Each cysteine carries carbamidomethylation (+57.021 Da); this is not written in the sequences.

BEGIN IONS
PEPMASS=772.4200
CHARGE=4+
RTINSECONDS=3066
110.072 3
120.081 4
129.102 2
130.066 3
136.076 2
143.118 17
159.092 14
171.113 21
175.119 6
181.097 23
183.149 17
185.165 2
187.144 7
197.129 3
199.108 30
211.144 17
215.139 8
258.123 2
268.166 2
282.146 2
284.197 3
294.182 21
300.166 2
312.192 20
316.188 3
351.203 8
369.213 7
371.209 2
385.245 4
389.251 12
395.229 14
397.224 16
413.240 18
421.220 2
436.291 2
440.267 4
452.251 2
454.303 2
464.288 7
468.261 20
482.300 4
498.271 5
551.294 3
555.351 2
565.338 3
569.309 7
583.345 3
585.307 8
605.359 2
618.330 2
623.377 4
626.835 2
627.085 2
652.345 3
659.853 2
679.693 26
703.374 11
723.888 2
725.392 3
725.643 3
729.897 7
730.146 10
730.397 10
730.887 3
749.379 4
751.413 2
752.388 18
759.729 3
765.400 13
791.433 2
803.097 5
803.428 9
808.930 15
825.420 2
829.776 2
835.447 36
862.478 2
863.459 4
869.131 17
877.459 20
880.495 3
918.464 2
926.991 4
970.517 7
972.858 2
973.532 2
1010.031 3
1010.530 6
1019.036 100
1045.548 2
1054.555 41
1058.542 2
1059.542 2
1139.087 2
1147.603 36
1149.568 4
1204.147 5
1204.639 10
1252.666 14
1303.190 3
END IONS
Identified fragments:
175.119	y1 +R
389.251	y3 +IT
749.379	y7
659.853	y11 2+
752.388	y13 2+ +GQ
808.930	y14 2+ +I
877.459	y15 2+ +H
585.307	y15 3+
926.991	y16 2+ +V
618.330	y16 3+
970.517	y17 2+ +S
1019.036	y18 2+ +P
679.693	y18 3+
1054.555	y19 2+ +A
703.374	y19 3+
1147.603	y20 2+ +W
765.400	y20 3+
1204.147	y21 2+ +L
803.097	y21 3+
1252.666	y22 2+ +P
835.447	y22 3+
1303.190	y23 2+ +T
869.131	y23 3+
972.858	y26 3+ +PTI
729.897	y26 4+
171.113	b2 +GL
268.166	b3 +P
369.213	b4 +T
482.300	b5 +I
583.345	b6 +T
1010.031	y18-H2O 2+
1045.548	y19-H2O 2+
1139.087	y20-NH3 2+
351.203	b4-H2O
464.288	b5-H2O
565.338	b6-H2O
1204.639	b22-NH3 2+
143.118	a2
454.303	a5
555.351	a6
181.097	int. PT-H2O
183.149	int. LP-CO
187.144	int. TI-CO
197.129	int. TI-H2O
199.108	int. PT
211.144	int. LP
215.139	int. TI
258.123	int. WA
294.182	int. LPT-H2O
312.192	int. LPT
316.188	int. TIT
371.209	int. LWA
397.224	int. PLW
413.240	int. PTIT
421.220	int. PSVH
468.261	int. PLWA
498.271	int. TPLW
623.377	int. PTITPL
652.345	int. PLWAPS
110.072	immonium H
159.092	immonium W
730.146	y26 4+ isotope
730.397	y26 4+ 2nd isotope
803.428	y21 3+ isotope
1010.530	y18-H2O 2+ isotope
Rank 1: GLPTITPLWAPSVHIGQRWNLSASDITR - 99%
PTMs: none
Error: +1.5 ppm
Bond coverage: 18 of 27
Neutral mass: 3085.651 Da
Order not fixed by the main ion series: G1-L2, G16-Q17, R18-L21, S22-D25, I26-T27

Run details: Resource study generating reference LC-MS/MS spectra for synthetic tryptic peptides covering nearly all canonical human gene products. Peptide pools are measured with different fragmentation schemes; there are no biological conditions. Conditions of this sample: run type: standard. Dissociation method: HCD. Source: synthetic peptides.